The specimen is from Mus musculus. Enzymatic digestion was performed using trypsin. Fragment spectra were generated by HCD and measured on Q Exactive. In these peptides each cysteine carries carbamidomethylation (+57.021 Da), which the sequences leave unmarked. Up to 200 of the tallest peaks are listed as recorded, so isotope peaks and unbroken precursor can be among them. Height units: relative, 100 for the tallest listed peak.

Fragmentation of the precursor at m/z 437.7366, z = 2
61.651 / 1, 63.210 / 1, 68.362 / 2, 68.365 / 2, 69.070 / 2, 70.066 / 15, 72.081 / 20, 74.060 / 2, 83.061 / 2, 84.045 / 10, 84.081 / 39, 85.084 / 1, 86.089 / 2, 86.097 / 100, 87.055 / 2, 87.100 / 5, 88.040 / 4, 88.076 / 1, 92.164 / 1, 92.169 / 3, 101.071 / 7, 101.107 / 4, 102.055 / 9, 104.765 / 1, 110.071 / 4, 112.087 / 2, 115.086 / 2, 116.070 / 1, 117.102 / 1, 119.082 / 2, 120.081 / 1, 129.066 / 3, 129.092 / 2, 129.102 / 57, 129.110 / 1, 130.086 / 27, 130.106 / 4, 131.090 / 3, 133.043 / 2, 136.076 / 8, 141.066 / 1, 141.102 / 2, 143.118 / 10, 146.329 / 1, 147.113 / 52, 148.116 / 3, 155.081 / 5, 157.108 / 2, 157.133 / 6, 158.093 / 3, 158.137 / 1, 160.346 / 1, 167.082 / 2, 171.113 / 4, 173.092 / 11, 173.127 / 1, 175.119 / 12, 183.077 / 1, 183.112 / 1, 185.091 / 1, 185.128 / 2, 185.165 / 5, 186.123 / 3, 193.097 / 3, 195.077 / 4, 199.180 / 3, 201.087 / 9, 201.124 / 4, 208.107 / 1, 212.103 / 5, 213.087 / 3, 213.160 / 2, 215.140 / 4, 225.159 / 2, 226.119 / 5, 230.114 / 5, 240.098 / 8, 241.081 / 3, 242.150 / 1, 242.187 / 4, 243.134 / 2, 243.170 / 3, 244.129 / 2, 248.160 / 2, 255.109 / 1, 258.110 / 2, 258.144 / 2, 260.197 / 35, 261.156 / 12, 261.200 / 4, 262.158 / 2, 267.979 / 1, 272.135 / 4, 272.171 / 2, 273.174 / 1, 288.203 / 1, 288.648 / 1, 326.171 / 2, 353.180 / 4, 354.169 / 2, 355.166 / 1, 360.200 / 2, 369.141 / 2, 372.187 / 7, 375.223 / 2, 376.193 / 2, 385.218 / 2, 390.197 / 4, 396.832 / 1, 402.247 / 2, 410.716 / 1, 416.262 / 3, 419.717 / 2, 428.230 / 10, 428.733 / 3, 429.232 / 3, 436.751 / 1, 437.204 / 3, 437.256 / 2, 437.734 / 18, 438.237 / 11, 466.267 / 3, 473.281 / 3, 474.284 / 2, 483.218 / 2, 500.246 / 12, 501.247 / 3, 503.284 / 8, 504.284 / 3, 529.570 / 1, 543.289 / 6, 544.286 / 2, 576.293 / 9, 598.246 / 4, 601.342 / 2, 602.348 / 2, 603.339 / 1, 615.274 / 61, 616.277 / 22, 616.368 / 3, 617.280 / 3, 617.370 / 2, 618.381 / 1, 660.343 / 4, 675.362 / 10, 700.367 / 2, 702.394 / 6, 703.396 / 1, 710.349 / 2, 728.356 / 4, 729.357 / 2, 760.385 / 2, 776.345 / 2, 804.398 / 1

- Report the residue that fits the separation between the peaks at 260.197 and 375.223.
  For a gap of 115.026, the match is aspartate (D), with residue mass 115.027.

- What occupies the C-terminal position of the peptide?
  K (lysine).

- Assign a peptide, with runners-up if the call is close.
  #1 RDLDDLK, probability 98%

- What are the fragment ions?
  Imm-K-NH3 = 84.081 | Imm-K-NH3 isotope = 85.084 | Imm-L/I = 86.097 | Imm-L/I isotope = 87.100 | Imm-D = 88.040 | Imm-K = 101.107 | Imm-R-NH3 = 112.087 | y(1)-H2O = 129.102 | y(1)-NH3 = 130.086 | y(1)-H2O isotope = 130.106 | y(1)-NH3 isotope = 131.090 | y(1) = 147.113 | y(1) isotope = 148.116 | y(2)-H2O = 242.187 | y(2)-NH3 = 243.170 | b(2)-NH3 = 255.109 | y(2) = 260.197 | y(2) isotope = 261.200 | b(2) = 272.135 | y(3) = 375.223 | b(3) = 385.218 | precursor 2+ = 437.734 | precursor 2+ isotope = 438.237 | b(4)-NH3 = 483.218 | b(4) = 500.246 | b(4) isotope = 501.247 | b(5)-NH3 = 598.246 | y(5) = 603.339 | b(5) = 615.274 | b(5) isotope = 616.277 | b(5) 2nd isotope = 617.280 | b(6)-H2O = 710.349 | b(6) = 728.356 | b(6) isotope = 729.357